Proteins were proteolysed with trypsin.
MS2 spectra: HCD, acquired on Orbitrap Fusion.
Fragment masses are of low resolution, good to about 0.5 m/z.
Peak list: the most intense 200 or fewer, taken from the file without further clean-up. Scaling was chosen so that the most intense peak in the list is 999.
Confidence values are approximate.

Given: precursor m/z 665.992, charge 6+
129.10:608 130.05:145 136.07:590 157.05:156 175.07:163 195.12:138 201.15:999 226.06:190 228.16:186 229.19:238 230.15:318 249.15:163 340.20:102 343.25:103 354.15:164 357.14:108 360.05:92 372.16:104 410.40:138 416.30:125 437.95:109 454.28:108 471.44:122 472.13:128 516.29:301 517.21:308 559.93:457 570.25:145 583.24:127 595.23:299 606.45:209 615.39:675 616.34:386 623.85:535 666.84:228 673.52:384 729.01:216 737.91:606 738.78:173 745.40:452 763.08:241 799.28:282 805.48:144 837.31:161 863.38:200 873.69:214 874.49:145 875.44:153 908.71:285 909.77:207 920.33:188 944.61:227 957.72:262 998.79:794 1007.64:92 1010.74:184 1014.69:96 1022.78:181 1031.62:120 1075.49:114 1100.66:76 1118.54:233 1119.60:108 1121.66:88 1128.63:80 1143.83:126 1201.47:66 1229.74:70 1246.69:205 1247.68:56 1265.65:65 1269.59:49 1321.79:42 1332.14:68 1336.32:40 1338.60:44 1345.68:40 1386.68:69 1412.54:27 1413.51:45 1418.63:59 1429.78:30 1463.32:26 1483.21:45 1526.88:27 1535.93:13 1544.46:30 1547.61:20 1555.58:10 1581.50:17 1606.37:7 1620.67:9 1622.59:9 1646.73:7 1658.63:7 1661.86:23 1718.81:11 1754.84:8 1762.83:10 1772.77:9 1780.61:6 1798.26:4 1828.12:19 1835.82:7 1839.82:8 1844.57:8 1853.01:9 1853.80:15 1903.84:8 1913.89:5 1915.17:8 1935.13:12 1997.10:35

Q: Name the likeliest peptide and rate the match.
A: DIENQYETQITQIEHEVSSSGQEVQSSAKEVTQLR
Estimated probability: 0.99
Runners-up: none

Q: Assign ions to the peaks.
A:
  136.07 Y immonium
  157.05 y1-H2O
  175.07 y1
  201.15 a2
  229.19 b2
  340.20 b3-H2O
  416.30 y3
  454.28 b4-H2O
  472.13 b4
  516.29 y9(2+)
  517.21 y4
  559.93 y10(2+)
  583.24 b5-NH3
  623.85 y11(2+)
  673.52 y12(2+)
  737.91 y13(2+)
  745.40 y6
  763.08 y21(3+) or b6
  873.69 y7
  874.49 y7 M+1
  875.44 b7-NH3
  944.61 y8
  957.72 y26(3+)
  1010.74 y19(2+)
  1031.62 y9
  1075.49 y20(2+)
  1100.66 y10-H2O
  1118.54 y10
  1119.60 y10 M+1
  1121.66 b9
  1143.83 y21(2+)
  1246.69 y11
  1247.68 y11 M+1
  1345.68 y12

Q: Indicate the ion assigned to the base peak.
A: The peak at m/z 201.15 is assigned to a2, which represents the first 2 residues (DI), charge 1+, minus CO.